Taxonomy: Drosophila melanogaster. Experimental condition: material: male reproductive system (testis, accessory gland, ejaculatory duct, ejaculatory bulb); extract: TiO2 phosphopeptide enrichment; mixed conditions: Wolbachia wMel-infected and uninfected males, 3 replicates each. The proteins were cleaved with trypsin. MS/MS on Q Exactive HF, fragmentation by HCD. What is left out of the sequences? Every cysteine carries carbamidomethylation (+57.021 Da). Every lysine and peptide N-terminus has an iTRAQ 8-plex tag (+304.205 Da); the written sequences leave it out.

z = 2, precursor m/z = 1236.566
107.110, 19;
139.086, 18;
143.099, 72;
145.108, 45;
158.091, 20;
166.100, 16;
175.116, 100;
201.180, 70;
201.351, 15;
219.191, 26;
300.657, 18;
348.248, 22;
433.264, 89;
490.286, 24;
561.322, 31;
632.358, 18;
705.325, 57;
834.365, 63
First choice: QGAAYNENEELDEGMENVR
Assignment confidence: 90%
Formula: C94[13C]7H158N29[15N]O40S
Explained intensity: 56%
Bonds covered: 7 of 18
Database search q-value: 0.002
Protein's organism: Drosophila melanogaster
Neutral mass: 2471.117 Da
Order not shown by the fragments: Y5-D12, G14-V18
Explained peaks: 175.116 y1, 433.264 b1, 834.365 y7, 705.325 y6, 561.322 b3, 490.286 b2, 158.091 y1-NH3, 632.358 b4